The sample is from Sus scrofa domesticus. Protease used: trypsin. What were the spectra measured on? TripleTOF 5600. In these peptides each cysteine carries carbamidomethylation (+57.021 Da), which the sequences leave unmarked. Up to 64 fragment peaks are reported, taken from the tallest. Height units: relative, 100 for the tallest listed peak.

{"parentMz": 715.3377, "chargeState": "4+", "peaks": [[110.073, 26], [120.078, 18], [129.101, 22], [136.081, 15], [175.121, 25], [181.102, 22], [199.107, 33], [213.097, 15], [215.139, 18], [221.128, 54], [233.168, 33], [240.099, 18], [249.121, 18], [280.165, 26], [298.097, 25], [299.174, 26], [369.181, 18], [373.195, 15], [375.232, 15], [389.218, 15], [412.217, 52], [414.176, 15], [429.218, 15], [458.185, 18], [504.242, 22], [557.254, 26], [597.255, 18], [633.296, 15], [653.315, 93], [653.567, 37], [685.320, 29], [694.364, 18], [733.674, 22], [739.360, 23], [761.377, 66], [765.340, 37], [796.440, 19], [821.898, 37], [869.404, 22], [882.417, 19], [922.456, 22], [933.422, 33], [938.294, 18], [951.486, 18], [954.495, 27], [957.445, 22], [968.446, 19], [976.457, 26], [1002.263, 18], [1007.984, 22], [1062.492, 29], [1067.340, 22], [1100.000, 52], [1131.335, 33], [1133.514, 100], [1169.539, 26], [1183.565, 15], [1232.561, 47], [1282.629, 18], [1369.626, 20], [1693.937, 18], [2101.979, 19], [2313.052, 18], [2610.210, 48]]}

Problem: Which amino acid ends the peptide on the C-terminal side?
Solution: Arginine, symbol R.

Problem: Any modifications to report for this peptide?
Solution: No, none.

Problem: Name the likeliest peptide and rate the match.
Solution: TFPTVNPSTGDVICHVAEGDKEDVDR (high, 99%)

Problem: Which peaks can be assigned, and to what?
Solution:
mz,ion
110.073,imm H
120.078,imm F
175.121,y1
199.107,PT internal
221.128,a2
249.121,b2
298.097,CH internal
389.218,y3
412.217,PTVN internal
429.218,b4-H2O
504.242,y4
633.296,y5
685.320,y12²⁺
733.674,y20³⁺
761.377,y6
765.340,y13²⁺
933.422,y8
957.445,y17²⁺
1100.000,y20²⁺
1133.514,y10
1169.539,b22-NH3²⁺
1232.561,y11
1369.626,y12
2101.979,y19
2313.052,y21
2610.210,y24

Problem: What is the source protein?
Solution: Aldehyde dehydrogenase, mitochondrial (ALDH2, Q2XQV4), residues 57 to 82 (not unique: other genes encoding it, 5).

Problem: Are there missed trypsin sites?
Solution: Uncut after K21; total 1.